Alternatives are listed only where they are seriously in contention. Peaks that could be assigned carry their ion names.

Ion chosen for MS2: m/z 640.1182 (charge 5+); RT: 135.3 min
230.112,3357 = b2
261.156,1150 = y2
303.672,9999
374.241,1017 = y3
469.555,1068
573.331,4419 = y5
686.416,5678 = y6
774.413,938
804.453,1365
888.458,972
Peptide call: TQFEEELDKLHNQFYAMGTEVLAQINK (confidence 0.60)
Neutral mass: 3195.555 Da

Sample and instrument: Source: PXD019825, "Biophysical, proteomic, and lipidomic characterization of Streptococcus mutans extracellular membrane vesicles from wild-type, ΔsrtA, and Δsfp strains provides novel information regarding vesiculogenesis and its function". Derived from Streptococcus mutans serotype C. The sample: material: cytoplasmic membrane; medium: Terleckyj defined medium; genotype: wild type. The enzyme used for digestion was trypsin. MS/MS acquired on Q Exactive HF.